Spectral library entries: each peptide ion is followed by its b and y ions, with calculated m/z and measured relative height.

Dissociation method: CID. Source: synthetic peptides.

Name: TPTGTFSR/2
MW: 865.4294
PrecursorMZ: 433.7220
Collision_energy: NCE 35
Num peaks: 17
175.119 2 y1
199.108 42 b2
255.637 1 y4++
262.151 4 y2
284.148 1 y5++
300.155 5 b3
334.672 10 y6++
357.177 4 b4
383.198 100 y7++
409.219 13 y3
458.225 3 b5
510.267 15 y4
567.289 37 y5
605.293 1 b6
668.336 74 y6
692.325 1 b7
765.389 4 y7

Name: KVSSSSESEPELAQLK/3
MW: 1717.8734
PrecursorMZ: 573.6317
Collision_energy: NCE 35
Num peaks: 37
228.171 1 b2
245.137 1 b5++
260.197 2 y2
286.692 1 y5++
315.203 1 b3
351.213 1 y6++
353.174 1 b7++
388.255 4 y3
396.690 1 b8++
399.740 100 y7++
402.235 1 b4
459.293 7 y4
461.212 27 b9++
464.261 1 y8++
489.267 2 b5
507.777 3 y9++
509.738 2 b10++
572.298 1 y10++
572.377 1 y5
576.299 1 b6
615.814 1 y11++
630.801 8 b12++
659.330 1 y12++
666.320 5 b13++
701.419 3 y6
702.846 1 y13++
705.341 9 b7
730.349 5 b14++
746.362 1 y14++
786.891 6 b15++
792.373 4 b8
798.472 52 y7
921.416 37 b9
927.515 1 y8
1014.547 1 y9
1147.511 1 b11
1331.633 1 b13

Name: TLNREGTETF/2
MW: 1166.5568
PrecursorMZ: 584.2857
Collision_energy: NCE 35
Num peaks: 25
166.086 3 y1
215.139 13 b2
267.134 39 y2
307.666 1 b5++
329.182 2 b3
336.177 1 b6++
386.701 1 b7++
396.177 6 y3
420.198 1 y7++
451.222 9 b8++
477.220 6 y8++
485.283 20 b4
497.224 4 y4
501.746 100 b9++
533.762 5 y9++
554.246 11 y5
614.326 15 b5
671.347 12 b6
683.288 8 y6
772.395 21 b7
839.389 6 y7
901.437 72 b8
953.432 53 y8
1002.485 22 b9
1066.516 1 y9